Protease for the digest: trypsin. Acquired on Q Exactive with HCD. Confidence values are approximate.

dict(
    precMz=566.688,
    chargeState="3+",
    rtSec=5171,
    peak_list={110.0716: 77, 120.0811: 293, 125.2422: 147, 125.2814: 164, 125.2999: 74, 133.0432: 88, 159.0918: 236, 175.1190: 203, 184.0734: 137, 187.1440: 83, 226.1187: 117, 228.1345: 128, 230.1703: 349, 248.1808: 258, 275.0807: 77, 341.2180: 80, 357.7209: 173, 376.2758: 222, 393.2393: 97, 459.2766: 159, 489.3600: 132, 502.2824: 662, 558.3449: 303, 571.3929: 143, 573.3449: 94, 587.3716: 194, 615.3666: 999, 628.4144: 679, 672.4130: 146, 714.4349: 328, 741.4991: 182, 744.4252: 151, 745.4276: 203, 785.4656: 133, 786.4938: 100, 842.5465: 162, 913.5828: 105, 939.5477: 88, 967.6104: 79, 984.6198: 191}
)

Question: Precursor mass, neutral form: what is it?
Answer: That works out to 1697.042 Da: (m/z − 1.00728) × 3.

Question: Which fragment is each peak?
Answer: 175.1190 -> y(1), 571.3929 -> y(5), 628.4144 -> y(6), 741.4991 -> y(7), 842.5465 -> y(8), 913.5828 -> y(9), 984.6198 -> y(10), 502.2824 -> b(3), 615.3666 -> b(4), 714.4349 -> b(5), 785.4656 -> b(6), 939.5477 -> b(8)-H2O, 587.3716 -> a(4), 228.1345 -> int(NL), 341.2180 -> int(LGGI), 230.1703 -> intact tag

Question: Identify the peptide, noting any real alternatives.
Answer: {"(+229.16)-SANLVAATLGGILLR": "99%"}

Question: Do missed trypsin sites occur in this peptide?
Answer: Missed cleavages: none.

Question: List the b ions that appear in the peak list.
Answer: b3, b4, b5 and b6.

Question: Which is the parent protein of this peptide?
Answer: hexokinase (LOC115540429, A0A8C5C3W9), residues 393 to 407 (other genes whose proteins hold it: 1).

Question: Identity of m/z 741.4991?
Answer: The m/z 741.4991 peak is y(7), meaning the last 7 residues (LGGILLR), charge 1+.